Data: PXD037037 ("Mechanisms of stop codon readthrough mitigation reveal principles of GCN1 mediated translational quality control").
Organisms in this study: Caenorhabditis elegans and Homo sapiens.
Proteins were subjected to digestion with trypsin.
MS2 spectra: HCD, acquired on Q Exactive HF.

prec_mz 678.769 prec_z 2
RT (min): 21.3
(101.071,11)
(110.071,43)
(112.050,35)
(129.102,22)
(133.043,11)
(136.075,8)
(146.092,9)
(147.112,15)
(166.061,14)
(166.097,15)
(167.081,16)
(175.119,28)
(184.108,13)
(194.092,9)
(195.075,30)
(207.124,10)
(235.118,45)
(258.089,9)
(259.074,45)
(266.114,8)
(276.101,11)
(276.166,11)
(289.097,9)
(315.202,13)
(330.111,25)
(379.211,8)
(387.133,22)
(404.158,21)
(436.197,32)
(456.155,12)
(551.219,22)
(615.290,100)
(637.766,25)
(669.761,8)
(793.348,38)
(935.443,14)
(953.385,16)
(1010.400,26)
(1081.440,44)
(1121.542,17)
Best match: QM[Oxidation]AGC[Carbamidomethyl]LEDC[Carbamidomethyl]TR
Confidence: 0.99
Modifications: oxidation on M2, carbamidomethylation on C5 and carbamidomethylation on C9 | Molecular formula: C50H85N17O21S3 | Bonds covered: 8 of 10 | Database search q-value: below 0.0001 | Protein match: DNA-directed RNA polymerase, mitochondrial (POLRMT, O00411) | Protein positions: 170-180 | Observed mass: 1355.523 Da | Residues the ladder does not order: Q1-M2, L6-E7
Assigned peaks: 259.07 b2-NH3; 1081.44 y9; 793.35 y6; 436.20 y3; 175.12 y1; 1010.40 y8; 330.11 b3-NH3; 387.13 b4-NH3; 551.22 y4; 404.16 b4; 953.39 y7; 276.17 y2; 276.10 b2; 133.04 imm(C(cam)); 101.07 a1; 258.09 b2-H2O; 289.10 int(AGC[Carbamidomethyl]); 669.76 precursor-H2O^2